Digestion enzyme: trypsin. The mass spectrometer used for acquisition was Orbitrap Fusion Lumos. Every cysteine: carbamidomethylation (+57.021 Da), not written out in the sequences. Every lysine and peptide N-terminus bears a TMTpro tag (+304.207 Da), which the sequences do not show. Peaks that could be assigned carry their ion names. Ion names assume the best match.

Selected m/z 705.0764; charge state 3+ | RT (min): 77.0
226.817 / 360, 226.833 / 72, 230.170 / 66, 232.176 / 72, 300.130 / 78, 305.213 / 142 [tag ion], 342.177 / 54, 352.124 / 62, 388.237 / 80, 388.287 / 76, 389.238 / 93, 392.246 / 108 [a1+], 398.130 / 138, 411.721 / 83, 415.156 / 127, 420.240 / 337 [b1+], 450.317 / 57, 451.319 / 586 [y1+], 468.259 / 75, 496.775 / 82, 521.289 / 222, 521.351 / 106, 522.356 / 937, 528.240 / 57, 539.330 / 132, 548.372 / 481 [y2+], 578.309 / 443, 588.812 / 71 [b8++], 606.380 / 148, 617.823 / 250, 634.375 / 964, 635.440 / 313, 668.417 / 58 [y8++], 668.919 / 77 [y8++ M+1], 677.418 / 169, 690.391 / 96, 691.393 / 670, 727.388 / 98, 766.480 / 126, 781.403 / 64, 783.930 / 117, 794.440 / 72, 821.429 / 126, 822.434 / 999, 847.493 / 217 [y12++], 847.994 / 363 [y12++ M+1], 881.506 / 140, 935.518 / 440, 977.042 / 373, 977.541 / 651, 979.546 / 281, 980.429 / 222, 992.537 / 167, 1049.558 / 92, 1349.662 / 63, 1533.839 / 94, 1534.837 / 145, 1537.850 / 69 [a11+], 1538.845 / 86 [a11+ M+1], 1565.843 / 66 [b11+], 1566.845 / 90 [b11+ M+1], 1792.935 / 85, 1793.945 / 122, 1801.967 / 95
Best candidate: N[Deamidated]GVSDRLELYLPK - 0.45